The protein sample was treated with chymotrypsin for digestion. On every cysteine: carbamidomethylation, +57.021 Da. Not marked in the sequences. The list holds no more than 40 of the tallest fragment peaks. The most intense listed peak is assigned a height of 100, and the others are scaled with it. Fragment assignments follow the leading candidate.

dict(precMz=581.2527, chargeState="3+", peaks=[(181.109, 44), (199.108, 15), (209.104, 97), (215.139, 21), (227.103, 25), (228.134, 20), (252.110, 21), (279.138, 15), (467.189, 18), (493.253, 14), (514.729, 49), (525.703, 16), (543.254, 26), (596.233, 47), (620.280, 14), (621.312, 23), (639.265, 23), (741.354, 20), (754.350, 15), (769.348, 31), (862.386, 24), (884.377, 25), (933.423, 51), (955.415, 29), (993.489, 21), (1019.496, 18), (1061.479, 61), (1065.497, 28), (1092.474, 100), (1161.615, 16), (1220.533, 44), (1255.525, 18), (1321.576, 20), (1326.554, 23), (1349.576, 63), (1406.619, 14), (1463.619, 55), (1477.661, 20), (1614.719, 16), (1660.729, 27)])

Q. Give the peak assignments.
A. [(181.109, "a2"), (209.104, "b2"), (215.139, "y2-64"), (279.138, "y2"), (467.189, "b4"), (596.233, "b5"), (1092.474, "b10"), (1220.533, "b11"), (1321.576, "a12"), (1349.576, "b12"), (1463.619, "b13")]

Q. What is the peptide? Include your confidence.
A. HAEEEPRGADQENM(+15.99)L
Match probability: 0.99

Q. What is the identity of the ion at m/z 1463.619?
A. m/z 1463.619 is assigned as b13, that is, the first 13 residues (HAEEEPRGADQEN), charge 1+.

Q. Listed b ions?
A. b2, b4, b5, b10, b11, b12 and b13.

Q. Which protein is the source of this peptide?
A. Protein pid-3 (pid-3, O76616), residues 191 to 205.